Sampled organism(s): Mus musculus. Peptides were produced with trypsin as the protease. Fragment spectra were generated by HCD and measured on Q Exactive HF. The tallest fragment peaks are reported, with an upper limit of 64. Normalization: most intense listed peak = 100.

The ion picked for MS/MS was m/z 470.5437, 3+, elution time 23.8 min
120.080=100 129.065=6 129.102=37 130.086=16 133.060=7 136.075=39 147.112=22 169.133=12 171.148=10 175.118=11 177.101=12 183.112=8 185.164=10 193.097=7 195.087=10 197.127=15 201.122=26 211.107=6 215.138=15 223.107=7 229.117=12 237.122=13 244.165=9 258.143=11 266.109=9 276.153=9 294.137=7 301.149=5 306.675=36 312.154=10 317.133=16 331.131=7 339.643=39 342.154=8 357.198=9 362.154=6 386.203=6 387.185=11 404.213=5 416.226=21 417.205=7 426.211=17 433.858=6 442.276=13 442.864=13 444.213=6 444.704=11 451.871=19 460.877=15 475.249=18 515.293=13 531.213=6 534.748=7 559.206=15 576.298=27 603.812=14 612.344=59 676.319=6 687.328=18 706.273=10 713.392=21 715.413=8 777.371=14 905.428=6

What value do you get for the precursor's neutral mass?
The m/z less the proton mass (1.00728), all multiplied by 3, is 1408.609 Da.

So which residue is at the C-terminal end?
Lysine, symbol K.

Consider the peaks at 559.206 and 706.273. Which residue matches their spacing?
With a residue mass of 147.068, phenylalanine (F) matches the gap of 147.067.

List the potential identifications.
FGHGC(+57.02)FQTAQEK
Estimated confidence: 0.99

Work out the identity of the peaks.
imm(F) = 120.08; y1-H2O = 129.10; y5 = 576.30; y1 = 147.11; y6-NH3 = 687.33; y4 = 475.25; y7++ = 426.21; y1-NH3 = 130.09; b5 = 559.21; a2 = 177.10; y2-H2O = 258.14; y3-NH3 = 387.19; b6 = 706.27; y2 = 276.15; b3 = 342.15; y7-H2O++ = 417.21; a5 = 531.21; y3-H2O = 386.20; int. QTA = 301.15; y3 = 404.21

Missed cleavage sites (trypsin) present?
Count: 0.

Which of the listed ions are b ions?
b3, b5 and b6.

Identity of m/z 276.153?
The ion at m/z 276.153 is y2, corresponding to the last 2 residues (EK), charge 1+.